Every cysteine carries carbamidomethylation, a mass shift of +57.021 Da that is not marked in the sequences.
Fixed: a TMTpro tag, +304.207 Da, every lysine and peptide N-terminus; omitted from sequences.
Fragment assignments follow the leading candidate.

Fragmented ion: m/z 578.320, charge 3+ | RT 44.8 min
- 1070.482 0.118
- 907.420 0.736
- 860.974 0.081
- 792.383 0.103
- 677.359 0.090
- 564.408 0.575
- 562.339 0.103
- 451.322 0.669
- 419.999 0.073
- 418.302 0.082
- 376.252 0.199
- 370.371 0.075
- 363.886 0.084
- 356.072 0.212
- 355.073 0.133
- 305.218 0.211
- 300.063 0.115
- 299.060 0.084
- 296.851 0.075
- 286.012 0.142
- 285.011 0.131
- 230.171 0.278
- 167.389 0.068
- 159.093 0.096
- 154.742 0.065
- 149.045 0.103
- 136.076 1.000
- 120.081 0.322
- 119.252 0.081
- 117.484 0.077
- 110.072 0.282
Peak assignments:
y1	451.322
y2	564.408
b1	376.252
b2	562.339
b3	677.359
b4	792.383
b5	907.420
b6	1070.482
immonium Y	136.076
immonium W	159.093
cleaved tag	305.218
Interpretation: AWDDDYVLK (99%)
Mods: only the fixed ones; Bond coverage: 8 of 8; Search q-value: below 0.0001; Protein match: E3 ubiquitin-protein ligase HECTD1 (Hectd1, Q69ZR2); Location: 1765-1773; Species: Mus musculus; Observed mass: 1731.938 Da; Order not shown by the fragments: none

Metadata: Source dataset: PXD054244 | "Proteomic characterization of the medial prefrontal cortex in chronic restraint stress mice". Species of origin: Mus musculus. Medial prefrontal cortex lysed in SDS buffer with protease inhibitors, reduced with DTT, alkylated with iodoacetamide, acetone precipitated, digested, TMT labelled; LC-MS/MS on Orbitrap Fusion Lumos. Sample details: material: medial prefrontal cortex. Proteins were digested with trypsin. The mass spectrometer used for acquisition was Orbitrap Fusion Lumos.